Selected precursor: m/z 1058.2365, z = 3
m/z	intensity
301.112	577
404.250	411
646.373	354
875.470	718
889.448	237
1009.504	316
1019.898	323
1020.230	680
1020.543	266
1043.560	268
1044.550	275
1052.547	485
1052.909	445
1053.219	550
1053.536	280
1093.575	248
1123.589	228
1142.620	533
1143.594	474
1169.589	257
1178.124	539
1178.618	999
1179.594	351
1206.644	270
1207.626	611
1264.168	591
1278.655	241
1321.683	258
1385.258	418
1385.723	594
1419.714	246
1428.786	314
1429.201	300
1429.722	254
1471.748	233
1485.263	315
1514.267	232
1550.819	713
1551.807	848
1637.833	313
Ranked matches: {"DYQRLLQTIAVLEAQRSQAVQDLESLGK": 0.60}
Neutral mass: 3171.688 Da
Ion assignments:
301.112	577	n/a
404.250	411	y4
646.373	354	y6
875.470	718	n/a
889.448	237	y8
1009.504	316	n/a
1019.898	323	n/a
1020.230	680	n/a
1020.543	266	n/a
1043.560	268	n/a
1044.550	275	n/a
1052.547	485	prec-NH3+++
1052.909	445	n/a
1053.219	550	n/a
1053.536	280	n/a
1093.575	248	n/a
1123.589	228	n/a
1142.620	533	b20++
1143.594	474	n/a
1169.589	257	y11-H2O
1178.124	539	n/a
1178.618	999	n/a
1179.594	351	n/a
1206.644	270	b21++
1207.626	611	n/a
1264.168	591	b22++
1278.655	241	n/a
1321.683	258	n/a
1385.258	418	n/a
1385.723	594	n/a
1419.714	246	b25-H2O++
1428.786	314	n/a
1429.201	300	n/a
1429.722	254	n/a
1471.748	233	n/a
1485.263	315	b26++
1514.267	232	n/a
1550.819	713	n/a
1551.807	848	n/a
1637.833	313	n/a

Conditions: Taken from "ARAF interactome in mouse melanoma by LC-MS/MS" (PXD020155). The material is from Mus musculus. Sample details: strain: NRAS-mutated mouse melanoma cells; material: cultured melanoma cells; medium: HAM F-12 with 10% fetal bovine serum; extract: anti-ARAF immunoprecipitation, on-bead tryptic digest. The proteins underwent trypsin digestion. MS instrument: Q Exactive HF-X | fragmentation: HCD.